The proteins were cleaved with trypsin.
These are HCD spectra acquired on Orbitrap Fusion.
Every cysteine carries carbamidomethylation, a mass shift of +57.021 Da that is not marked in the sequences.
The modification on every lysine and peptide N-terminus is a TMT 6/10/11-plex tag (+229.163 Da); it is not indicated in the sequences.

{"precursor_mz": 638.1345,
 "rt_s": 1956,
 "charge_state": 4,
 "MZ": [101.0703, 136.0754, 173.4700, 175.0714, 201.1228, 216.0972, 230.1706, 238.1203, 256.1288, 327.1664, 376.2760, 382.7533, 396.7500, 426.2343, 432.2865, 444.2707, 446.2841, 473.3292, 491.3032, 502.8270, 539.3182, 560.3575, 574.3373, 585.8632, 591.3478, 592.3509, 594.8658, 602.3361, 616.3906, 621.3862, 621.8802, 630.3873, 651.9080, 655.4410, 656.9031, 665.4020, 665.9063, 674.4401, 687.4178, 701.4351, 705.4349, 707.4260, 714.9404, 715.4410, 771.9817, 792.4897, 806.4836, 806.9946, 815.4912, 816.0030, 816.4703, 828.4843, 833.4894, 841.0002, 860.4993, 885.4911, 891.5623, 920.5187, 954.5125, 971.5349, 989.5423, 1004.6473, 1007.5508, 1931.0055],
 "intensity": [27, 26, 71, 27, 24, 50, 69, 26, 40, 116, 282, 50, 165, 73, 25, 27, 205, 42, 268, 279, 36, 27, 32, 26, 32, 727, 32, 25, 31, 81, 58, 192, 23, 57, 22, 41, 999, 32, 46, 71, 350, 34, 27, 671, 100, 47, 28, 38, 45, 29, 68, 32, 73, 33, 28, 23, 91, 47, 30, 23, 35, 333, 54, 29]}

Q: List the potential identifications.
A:
1. ILQAHVIPSAAVLSSQLTDK (0.99)

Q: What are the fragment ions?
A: y1+ at 376.2760, y2+ at 491.3032, y3+ at 592.3509, y4+ at 705.4349, y5+ at 833.4894, y6+ at 920.5187, y7+ at 1007.5508, b5+ at 792.4897, b5++ at 396.7500, b6+ at 891.5623, b6++ at 446.2841, b7+ at 1004.6473, b7++ at 502.8270, b9++ at 594.8658, b10++ at 630.3873, b11++ at 665.9063, b12++ at 715.4410, b13++ at 771.9817, b14++ at 815.4912, y3-H2O+ at 574.3373, y4-H2O+ at 687.4178, y5-NH3+ at 816.4703, y7-H2O+ at 989.5423, b9-H2O++ at 585.8632, b10-H2O++ at 621.3862, b10-NH3++ at 621.8802, b11-H2O++ at 656.9031, int SS at 175.0714, int LS at 201.1228, int SQ at 216.0972, int PSA-H2O at 238.1203, int PSA at 256.1288, int PSAA at 327.1664, int PSAAV at 426.2343, int PSAAVL at 539.3182, Q immonium at 101.0703, whole tag at 230.1706

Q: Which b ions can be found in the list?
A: b5, b6, b7, b9, b10, b11, b12, b13 and b14.

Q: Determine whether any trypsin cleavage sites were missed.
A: No site was missed.

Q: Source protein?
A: FAS1 domain-containing protein (CHLRE_12g492600v5, A8JDR9), residues 392 to 411.